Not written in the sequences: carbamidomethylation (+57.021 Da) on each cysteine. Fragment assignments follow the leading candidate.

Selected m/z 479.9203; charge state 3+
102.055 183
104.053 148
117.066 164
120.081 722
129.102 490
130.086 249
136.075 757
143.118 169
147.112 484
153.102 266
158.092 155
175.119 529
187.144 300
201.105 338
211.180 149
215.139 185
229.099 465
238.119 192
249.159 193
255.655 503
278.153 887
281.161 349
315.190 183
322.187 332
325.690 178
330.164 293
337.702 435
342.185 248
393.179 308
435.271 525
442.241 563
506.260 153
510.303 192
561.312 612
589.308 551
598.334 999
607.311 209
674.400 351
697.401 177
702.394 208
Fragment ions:
y2: 278.153
immonium F: 120.081
a5: 561.312
b4: 442.241
b5: 589.308
y1-H2O: 129.102
y1: 147.112
a6: 674.400
y3: 393.179
TLD internal: 330.164
b2-H2O: 153.102
y1-NH3: 130.086
y5: 607.311
b6: 702.394
immonium E: 102.055
a2: 143.118
y4: 506.260
immonium M: 104.053
Proposed peptide: GLRDFLETLDMK
Conf.: very strong
Modified residues: none
Elemental formula: C63H104N16O20S
Calculated mass: 1436.7334 Da
Mass error: +4.0 ppm
Share of listed intensity explained: 48%
Bond coverage: 8 of 11
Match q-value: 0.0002

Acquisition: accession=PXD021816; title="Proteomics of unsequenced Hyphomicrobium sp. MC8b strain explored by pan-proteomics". Organism(s): Hyphomicrobium sp. MC8b. Sample details: strain: MC8b; material: cells; medium: mineral minimal medium; time: exponential phase; genome: PRJEB40967. Proteins were subjected to digestion with trypsin. The measurements were made on Q Exactive HF.